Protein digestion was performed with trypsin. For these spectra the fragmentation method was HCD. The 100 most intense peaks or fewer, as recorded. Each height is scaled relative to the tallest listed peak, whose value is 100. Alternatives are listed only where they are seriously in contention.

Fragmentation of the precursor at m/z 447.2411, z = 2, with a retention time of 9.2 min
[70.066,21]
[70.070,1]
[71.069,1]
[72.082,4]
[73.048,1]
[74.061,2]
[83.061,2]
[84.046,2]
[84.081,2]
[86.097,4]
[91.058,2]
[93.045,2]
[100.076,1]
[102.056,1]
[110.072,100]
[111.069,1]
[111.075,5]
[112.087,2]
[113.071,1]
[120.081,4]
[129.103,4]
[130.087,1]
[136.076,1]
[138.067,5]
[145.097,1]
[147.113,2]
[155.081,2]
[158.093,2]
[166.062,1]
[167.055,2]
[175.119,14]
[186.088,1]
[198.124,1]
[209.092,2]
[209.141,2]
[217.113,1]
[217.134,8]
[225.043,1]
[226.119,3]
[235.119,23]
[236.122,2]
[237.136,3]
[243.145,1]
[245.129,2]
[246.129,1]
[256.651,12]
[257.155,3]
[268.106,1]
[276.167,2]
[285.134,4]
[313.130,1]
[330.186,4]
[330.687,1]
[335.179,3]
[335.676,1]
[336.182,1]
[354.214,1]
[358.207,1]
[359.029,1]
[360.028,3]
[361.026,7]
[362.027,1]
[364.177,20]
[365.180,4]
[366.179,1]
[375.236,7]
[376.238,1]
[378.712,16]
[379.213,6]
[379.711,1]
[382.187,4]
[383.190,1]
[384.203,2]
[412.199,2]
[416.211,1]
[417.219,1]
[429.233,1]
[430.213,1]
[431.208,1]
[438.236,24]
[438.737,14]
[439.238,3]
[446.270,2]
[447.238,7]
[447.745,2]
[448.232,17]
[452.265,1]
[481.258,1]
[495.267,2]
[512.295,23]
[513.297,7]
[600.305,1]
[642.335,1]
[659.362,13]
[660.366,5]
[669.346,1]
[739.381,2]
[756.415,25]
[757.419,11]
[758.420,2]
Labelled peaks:
110.072 → imm H
756.415 → y6
438.236 → precursor-18(2+)
235.119 → b2
512.295 → y4
70.066 → imm P
364.177 → b3-18
378.712 → y6(2+)
438.737 → precursor-18(2+) 13C
175.119 → y1
659.362 → y5
256.651 → y4(2+)
757.419 → y6 13C
217.134 → internal-PF-28
375.236 → y3
513.297 → y4 13C
447.238 → precursor(2+)
379.213 → y6(2+) 13C
111.075 → imm H 13C
660.366 → y5 13C
330.186 → y5(2+)
382.187 → b3
120.081 → imm F
365.180 → b3-18 13C
72.082 → imm V
285.134 → internal-FH
257.155 → y4(2+) 13C
237.136 → internal-HV
439.238 → precursor-18(2+) 13C2
236.122 → b2 13C
276.167 → y2
245.129 → internal-PF
112.087 → imm R-17
209.141 → internal-HV-28
758.420 → y6 13C2
158.093 → y1-17
74.061 → imm T
495.267 → y4-17
384.203 → internal-FHV
330.687 → y5(2+) 13C
383.190 → b3 13C
481.258 → internal-PFHV
600.305 → b5-18
358.207 → y3-17
71.069 → imm P 13C
642.335 → y5-17
379.711 → y6(2+) 13C2
376.238 → y3 13C
Sequence: HPFHVTR (almost certain)
Modified residues: none
Formula: C41H60N14O9
Matched intensity: 80%
Bond coverage: 6 of 6
Precursor neutral mass: 892.468 Da
Residues the ladder does not order: none